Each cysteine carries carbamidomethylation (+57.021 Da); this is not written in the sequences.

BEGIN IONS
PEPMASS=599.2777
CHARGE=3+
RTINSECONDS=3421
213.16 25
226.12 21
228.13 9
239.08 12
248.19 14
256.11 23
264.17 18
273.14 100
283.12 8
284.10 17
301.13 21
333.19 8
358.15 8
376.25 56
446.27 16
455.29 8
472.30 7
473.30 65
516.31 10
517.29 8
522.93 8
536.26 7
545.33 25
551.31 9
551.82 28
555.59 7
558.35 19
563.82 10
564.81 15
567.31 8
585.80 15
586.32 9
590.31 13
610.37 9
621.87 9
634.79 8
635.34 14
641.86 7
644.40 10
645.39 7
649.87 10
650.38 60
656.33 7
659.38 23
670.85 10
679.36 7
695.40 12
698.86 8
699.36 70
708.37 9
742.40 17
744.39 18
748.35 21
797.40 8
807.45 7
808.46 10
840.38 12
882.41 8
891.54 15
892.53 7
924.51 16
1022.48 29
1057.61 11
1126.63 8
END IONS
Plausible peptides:
1) NWGAVVR(+6.02)S(+79.97)PEGT(+79.97)PQK(+4.03): very strong, 99%
Modifications: a heavy SILAC label on R7, phosphorylation on S8, phosphorylation on T12 and a SILAC label on K15 | Molecular formula: C65[13C]6H110[2H]4N22O28P2 | Mass error: +0.7 ppm | Bond coverage: 5 of 14 | Protein's organism: Homo sapiens | Order not fixed by the main ion series: N1-W2, A4-V5, V6-S8, P9-T12, P13-K15
Peak identities: 376.25 y3, 840.38 y7, 634.79 y10 2+, 748.35 y13 2+, 301.13 b2, 358.15 b3, 516.31 y5-H3PO4, 742.40 y7-H3PO4, 536.26 y9-H3PO4 2+, 585.80 y10-H3PO4 2+, 635.34 y11-H3PO4 2+, 670.85 y12-H3PO4 2+, 699.36 y13-H3PO4 2+, 283.12 b2-H2O, 284.10 b2-NH3, 273.14 a2, 228.13 internal GAV

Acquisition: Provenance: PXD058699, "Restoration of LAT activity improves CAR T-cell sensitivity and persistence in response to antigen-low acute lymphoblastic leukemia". Organism: Homo sapiens. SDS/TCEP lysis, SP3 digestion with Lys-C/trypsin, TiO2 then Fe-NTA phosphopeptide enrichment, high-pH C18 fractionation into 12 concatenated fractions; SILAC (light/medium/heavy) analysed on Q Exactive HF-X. Recorded for this sample: strain: Jurkat (CD22BBz CAR clone) co-incubated with NALM6; material: cells; time: 15 min co-incubation; extract: phosphopeptides (TiO2 and Fe-NTA enrichment); fraction: high pH fraction 11. Peptides were generated by digestion with trypsin. Spectra from Q Exactive HF-X, fragmentation method HCD.